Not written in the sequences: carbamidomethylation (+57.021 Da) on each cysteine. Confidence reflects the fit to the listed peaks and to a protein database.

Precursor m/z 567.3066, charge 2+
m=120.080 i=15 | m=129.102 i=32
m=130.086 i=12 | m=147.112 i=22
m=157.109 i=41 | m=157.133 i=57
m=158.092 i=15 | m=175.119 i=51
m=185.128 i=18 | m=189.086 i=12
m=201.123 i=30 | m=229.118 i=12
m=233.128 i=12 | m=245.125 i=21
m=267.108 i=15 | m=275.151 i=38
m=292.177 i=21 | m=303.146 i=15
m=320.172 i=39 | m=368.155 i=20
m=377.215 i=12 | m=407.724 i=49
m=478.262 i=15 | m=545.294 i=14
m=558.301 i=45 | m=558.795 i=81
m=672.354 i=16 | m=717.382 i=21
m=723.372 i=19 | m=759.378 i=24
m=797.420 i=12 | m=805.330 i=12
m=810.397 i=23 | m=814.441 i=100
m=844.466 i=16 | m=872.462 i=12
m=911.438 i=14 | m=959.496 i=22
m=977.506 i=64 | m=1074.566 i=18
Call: RYPPGTSLSR (0.99)
Mods: none | Molecular formula: C49H80N16O15 | Calculated monoisotopic mass: 1132.5989 Da | Precursor error: -0.2 ppm | Share of listed intensity explained: 64% | Backbone bonds with an ion: 6 of 9 | From protein: von Willebrand factor (VWF, P04275) | Species: Homo sapiens | Observed mass: 1132.599 Da
Matched peaks: y(1)-H2O at 157.109, y(1)-NH3 at 158.092, y(1) at 175.119, int TS at 189.086, int SL at 201.123, y(2)-NH3 at 245.125, a(2) at 292.177, b(2)-NH3 at 303.146, b(2) at 320.172, y(8)^2 at 407.724, prec-H2O^2 at 558.301, prec-NH3^2 at 558.795, y(7) at 717.382, b(7) at 759.378, y(8)-NH3 at 797.420, y(8) at 814.441, a(8) at 844.466, b(8) at 872.462, b(9) at 959.496, y(9) at 977.506

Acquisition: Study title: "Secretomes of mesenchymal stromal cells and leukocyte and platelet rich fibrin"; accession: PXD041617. Source species: Homo sapiens. The study compares the secreted proteome of human bone marrow mesenchymal stromal cells with that of leukocyte- and platelet-rich fibrin, an established growth-factor therapy, in the context of wound healing and regeneration. Conditioned media from three donors per group were analysed by label-free quantitative proteomics, with an additional pooled sample per group. Sample details: material: L-PRF conditioned medium; extract: conditioned medium, 3 kDa ultrafiltration. The enzyme used for digestion was trypsin. Tandem mass spectra were obtained on LTQ Orbitrap Elite by means of HCD fragmentation.